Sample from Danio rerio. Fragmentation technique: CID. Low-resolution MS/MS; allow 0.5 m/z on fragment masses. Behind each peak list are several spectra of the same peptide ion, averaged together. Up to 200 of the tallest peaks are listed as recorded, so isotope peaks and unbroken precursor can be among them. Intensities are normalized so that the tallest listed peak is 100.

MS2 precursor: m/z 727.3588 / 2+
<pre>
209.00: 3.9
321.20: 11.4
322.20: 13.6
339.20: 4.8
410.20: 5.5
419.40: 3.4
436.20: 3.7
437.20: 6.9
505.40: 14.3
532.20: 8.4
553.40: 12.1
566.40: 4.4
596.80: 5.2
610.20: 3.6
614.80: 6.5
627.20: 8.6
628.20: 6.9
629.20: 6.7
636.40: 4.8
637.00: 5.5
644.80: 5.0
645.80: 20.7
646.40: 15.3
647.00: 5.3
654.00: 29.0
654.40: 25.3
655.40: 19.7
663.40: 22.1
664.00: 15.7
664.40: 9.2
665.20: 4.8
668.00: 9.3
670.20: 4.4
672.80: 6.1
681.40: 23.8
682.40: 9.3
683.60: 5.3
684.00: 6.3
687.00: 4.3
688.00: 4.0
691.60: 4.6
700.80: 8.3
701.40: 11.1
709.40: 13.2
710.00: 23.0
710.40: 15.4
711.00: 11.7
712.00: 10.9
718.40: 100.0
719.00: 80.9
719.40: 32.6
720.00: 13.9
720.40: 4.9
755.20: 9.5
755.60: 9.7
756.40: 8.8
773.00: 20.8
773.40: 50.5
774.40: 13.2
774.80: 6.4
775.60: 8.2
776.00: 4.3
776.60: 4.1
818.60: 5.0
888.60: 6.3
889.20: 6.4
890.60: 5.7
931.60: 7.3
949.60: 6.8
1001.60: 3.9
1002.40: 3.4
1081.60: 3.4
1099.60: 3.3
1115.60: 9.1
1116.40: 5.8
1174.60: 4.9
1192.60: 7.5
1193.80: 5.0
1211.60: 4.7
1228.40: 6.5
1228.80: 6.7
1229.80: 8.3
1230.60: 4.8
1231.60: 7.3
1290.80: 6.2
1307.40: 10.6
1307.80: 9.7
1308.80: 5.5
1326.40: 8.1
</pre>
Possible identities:
1. KPLNIDHMNEDK (99%)
PTMs: none; Chemical formula: C61H100N18O21S; Calculated monoisotopic mass: 1452.7031 Da; Matched intensity: 37%; Bonds covered: 9 of 11; Residues whose order the peaks leave open: K1-P2, N9-E10
Peaks accounted for:
718.40 p-H2O²⁺
773.40 y(6)
654.40 b(11)²⁺ or y(11)-H2O²⁺
681.40 b(6)
663.40 b(6)-H2O or y(11)²⁺
505.40 y(4)
322.20 b(3)-NH3
774.40 y(6) iso1
321.20 b(3)-H2O
1307.80 b(11)
682.40 b(6) iso1
1115.60 y(9)
1192.60 b(10)
931.60 b(8)-H2O
949.60 b(8)
614.80 y(10)²⁺
1116.40 y(9) iso1
1308.80 b(11) iso1
818.60 b(7)
1174.60 b(10)-H2O
636.40 y(5)
339.20 b(3)
1211.60 y(10)-NH3
566.40 b(5)
1001.60 y(8)
436.20 b(4)-NH3